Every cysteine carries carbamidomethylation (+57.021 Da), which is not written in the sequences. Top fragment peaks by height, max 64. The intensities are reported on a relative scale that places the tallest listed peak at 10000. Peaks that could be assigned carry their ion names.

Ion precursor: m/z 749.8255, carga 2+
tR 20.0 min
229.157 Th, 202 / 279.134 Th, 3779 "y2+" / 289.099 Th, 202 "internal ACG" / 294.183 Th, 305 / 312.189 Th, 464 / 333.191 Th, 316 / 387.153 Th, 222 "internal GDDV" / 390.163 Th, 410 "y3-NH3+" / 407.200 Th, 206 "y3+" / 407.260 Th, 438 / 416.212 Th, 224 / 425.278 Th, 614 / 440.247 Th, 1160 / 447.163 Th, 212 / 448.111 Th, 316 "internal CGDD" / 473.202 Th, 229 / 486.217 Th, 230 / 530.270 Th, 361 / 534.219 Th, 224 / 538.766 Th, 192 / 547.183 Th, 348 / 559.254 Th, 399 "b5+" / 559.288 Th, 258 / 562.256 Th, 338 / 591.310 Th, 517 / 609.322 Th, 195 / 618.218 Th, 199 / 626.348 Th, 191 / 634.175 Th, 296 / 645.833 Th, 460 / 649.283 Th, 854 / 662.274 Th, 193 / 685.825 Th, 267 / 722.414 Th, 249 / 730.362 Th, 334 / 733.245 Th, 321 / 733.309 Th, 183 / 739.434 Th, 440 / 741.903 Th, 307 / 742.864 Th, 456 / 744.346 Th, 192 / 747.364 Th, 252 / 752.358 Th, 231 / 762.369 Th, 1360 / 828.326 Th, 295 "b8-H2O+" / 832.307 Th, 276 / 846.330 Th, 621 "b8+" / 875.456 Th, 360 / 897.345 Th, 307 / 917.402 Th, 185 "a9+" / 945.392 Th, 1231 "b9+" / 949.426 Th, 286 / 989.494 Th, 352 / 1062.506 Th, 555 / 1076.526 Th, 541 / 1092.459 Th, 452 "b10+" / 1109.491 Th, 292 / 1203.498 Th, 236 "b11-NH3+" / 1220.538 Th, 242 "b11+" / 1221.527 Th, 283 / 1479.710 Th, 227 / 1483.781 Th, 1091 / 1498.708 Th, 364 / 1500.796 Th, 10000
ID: VLDACGDDVFQPY, 0.85
Calculated mass: 1497.6446 Da
Precursor error: -5.4 ppm
Share of listed intensity explained: 24%
Cleavages seen: 5 of 12
Protein: Dihydroorotase (pyrC, B2UP66)
Residues: 58-70
Organism: Akkermansia muciniphila
Measured neutral mass: 1497.636 Da
Peptide ends: one end was not made by the enzyme

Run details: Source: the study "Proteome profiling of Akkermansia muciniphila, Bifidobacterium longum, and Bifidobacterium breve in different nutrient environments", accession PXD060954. Derived from Akkermansia muciniphila ATCC BAA-835. Sample conditions: strain: ATCC BAA-835; treatment: monoculture; medium: BHI base medium; material: cell pellet; time: 24 h. Protease used: trypsin. Measurements were performed with timsTOF Pro as the instrument.